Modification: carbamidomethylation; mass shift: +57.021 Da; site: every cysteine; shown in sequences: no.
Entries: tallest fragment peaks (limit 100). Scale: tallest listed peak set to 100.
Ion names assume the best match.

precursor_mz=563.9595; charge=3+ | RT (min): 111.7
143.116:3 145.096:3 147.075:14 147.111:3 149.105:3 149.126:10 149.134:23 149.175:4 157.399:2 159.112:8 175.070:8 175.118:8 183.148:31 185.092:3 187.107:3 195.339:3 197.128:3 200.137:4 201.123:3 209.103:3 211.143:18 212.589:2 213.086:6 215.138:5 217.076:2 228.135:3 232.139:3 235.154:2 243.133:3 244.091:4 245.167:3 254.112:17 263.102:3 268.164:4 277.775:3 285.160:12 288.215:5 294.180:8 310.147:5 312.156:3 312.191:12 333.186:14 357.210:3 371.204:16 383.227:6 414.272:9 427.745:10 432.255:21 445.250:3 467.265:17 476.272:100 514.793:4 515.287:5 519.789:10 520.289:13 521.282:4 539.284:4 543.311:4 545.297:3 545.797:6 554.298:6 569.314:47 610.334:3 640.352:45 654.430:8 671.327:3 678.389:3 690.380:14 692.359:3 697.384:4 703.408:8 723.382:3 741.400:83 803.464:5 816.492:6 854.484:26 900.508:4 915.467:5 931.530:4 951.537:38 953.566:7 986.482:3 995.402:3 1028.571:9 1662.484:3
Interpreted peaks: 147.111 is y1+, 414.272 is y4+, 543.311 is y5+, 690.380 is y6+, 803.464 is y7+, 931.530 is y8+, 187.107 is b2+, 159.112 is a2+
Call: SVNELTDQIFEGPLK
Estimated confidence: probable
Not ruled out: none in contention
Elemental formula: C75H120N18O26
Intensity explained: 6%
Source protein: Unconventional myosin-VIIa (MYO7A, Q13402)
Stretches of unproven order: S1-V2, N3-D7, G12-L14

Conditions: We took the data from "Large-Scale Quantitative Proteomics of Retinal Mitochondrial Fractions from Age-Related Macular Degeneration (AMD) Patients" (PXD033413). Species: Homo sapiens. Recorded for this sample: material: retinal pigment epithelium, organelle-enriched fraction; clinical group: early AMD (Minnesota Grading System stage 2). The protease used was trypsin. Measurements were performed with Orbitrap Fusion Lumos as the instrument.